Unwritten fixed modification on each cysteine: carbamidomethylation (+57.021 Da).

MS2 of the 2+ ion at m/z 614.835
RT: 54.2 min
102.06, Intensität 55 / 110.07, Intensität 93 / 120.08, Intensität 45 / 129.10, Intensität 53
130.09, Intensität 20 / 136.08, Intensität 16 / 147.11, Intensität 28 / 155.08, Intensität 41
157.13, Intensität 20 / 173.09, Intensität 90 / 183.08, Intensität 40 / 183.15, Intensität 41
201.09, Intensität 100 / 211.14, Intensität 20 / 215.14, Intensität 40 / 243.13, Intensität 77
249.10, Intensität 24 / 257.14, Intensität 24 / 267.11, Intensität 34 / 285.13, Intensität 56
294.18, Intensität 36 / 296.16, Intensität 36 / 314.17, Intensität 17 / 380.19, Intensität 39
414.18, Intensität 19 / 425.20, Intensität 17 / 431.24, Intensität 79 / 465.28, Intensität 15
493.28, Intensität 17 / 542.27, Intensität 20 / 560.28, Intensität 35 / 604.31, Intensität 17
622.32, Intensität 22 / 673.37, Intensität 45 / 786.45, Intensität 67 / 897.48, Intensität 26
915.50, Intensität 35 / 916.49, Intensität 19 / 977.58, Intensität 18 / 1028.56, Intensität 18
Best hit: EALELLEHFK
Confidence: secure
PTMs: none; Theoretical neutral mass: 1227.6499 Da; Matched intensity: 84%; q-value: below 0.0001; Source protein: DUF2156 domain-containing protein (FUT82_09750, A0A0B7GVK1); Position in protein: 192-201; Precursor neutral mass: 1227.655 Da; Stretches of unproven order: E1-A2
Ions assigned: 102.06 is a1 | 110.07 is immonium H | 120.08 is immonium F | 129.10 is y1-H2O | 130.09 is y1-NH3 | 147.11 is y1 | 173.09 is a2 | 183.08 is b2-H2O | 201.09 is b2 | 215.14 is internal LE-CO | 243.13 is internal LE | 249.10 is internal EH-H2O | 257.14 is internal HF-CO | 267.11 is internal EH | 285.13 is internal HF | 294.18 is y2 | 296.16 is b3-H2O | 314.17 is b3 | 380.19 is internal LEH | 414.18 is internal EHF | 425.20 is b4-H2O | 431.24 is y3 | 493.28 is internal LLEH | 542.27 is y4-H2O | 560.28 is y4 | 673.37 is y5 | 786.45 is y6 | 897.48 is y7-H2O | 915.50 is y7

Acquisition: The sample: material: cell pellet. The peptides result from digestion with trypsin. The experiment used Q Exactive as its mass spectrometer.